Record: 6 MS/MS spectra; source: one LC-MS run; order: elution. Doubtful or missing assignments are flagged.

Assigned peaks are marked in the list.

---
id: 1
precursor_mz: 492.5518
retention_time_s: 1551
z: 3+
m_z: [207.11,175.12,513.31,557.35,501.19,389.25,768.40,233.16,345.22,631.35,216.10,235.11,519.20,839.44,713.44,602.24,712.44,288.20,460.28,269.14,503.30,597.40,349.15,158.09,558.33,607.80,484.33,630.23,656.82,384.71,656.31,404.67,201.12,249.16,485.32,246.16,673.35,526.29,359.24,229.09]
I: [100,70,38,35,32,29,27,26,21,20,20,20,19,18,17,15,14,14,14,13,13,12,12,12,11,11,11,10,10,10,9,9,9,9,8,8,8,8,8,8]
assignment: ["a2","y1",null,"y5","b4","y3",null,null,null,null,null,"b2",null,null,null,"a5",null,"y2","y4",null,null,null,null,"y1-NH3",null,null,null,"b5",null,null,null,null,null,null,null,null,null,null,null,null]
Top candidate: AYLEEEC[Carbamidomethyl]PATLR, carrying an aluminium ion in place of three protons (+23.958 Da) at an undetermined site
Confidence: high, 90%

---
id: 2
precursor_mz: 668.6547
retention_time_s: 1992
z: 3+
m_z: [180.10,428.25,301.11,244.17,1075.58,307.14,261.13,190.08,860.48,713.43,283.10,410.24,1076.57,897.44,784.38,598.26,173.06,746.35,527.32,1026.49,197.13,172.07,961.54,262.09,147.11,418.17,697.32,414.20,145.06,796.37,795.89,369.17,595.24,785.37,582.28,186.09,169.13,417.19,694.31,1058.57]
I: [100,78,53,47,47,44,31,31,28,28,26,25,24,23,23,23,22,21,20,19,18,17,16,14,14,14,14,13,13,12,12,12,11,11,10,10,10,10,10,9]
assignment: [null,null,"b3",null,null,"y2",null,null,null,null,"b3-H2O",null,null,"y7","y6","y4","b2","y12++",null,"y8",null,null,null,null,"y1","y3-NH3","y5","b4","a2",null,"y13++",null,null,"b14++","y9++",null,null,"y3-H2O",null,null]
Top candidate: N[Deamidated]GQLVVDNHEISVYQC[Carbamidomethyl]K
Confidence: high, 90%
Competing matches: NGQ[Deamidated]LVVDNHEISVYQC[Carbamidomethyl]K [very low, 10%]

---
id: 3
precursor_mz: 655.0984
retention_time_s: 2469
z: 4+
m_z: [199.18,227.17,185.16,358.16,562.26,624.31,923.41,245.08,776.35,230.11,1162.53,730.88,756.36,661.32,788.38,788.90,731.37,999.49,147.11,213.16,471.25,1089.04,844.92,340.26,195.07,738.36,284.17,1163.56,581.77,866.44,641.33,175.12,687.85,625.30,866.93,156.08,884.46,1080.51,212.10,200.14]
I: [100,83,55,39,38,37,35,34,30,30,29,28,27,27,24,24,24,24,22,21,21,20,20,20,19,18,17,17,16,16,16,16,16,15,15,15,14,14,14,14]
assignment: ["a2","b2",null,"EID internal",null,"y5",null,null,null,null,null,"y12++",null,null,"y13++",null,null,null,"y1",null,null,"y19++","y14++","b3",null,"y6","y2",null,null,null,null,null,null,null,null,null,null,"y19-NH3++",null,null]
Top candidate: IILVSSANEIDVRPC[Carbamidomethyl]PLNPNEHK as its M+2 isotope
Confidence: high, 85%
Competing matches: anything else [very low, 15%]

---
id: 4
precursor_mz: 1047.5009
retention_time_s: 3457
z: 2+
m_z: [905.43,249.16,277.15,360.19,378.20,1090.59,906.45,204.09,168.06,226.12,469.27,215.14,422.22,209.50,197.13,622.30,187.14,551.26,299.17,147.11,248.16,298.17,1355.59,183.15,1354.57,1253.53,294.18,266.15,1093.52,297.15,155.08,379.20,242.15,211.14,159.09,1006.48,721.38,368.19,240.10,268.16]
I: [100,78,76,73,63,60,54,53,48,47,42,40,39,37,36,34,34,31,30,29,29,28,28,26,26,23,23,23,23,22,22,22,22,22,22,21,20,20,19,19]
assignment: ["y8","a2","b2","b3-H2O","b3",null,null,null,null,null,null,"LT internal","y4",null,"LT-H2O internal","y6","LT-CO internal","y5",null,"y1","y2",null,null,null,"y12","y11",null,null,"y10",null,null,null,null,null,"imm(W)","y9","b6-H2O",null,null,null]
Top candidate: YLTLTFTC[Carbamidomethyl]STPWAESSTK as its M+1 isotope
Confidence: very high, 99%

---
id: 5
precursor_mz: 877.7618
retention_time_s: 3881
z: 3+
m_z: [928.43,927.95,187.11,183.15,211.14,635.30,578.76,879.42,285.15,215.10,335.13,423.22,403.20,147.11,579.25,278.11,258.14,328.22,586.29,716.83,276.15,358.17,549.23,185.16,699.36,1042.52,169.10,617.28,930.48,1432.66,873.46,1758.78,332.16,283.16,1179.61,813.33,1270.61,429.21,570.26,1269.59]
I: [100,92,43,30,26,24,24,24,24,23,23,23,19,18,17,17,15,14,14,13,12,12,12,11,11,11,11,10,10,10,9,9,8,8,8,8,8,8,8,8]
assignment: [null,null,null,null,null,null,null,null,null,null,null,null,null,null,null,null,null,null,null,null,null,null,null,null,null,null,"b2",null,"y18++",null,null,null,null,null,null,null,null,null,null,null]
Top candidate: APWPGDFGTTAKESSGNGAPEERLR as its M+1 isotope
Confidence: very low, 30%
Competing matches: QFNATTIPENDIEKTDPWFAHR as its M+1 isotope [very low, 15%]; anything else [low, 55%]

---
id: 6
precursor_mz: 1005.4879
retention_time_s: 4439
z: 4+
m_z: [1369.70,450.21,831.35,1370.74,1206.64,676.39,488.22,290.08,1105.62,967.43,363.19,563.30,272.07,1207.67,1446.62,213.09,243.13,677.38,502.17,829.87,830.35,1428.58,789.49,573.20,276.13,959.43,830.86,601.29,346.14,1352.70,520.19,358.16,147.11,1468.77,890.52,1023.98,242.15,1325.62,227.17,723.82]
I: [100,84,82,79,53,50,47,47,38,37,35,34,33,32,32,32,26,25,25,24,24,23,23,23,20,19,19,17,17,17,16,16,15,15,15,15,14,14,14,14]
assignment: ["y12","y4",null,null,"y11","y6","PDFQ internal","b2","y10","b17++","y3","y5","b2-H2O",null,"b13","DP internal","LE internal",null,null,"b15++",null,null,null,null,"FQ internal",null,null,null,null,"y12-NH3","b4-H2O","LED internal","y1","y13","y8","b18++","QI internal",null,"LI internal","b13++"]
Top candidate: EC[Carbamidomethyl]FTAANLIHSSDPDFQILEDGSVYTTNTILLSSEK as its M+3 isotope
Confidence: high, 90%

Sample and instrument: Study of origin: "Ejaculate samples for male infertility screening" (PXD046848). Origin (species): Homo sapiens. Ejaculate split; centrifugation separated seminal plasma and PBS-washed spermatozoa. SDS lysis, 1D-gel concentration, in-gel trypsin digestion. Nano-LC (Ultimate 3000) on a Q Exactive HF Orbitrap, label-free shotgun. Conditions of this sample: material: whole ejaculate; clinical group: healthy normozoospermic fertile. Proteolytic enzyme: trypsin. Tandem mass spectra were obtained on Q Exactive HF.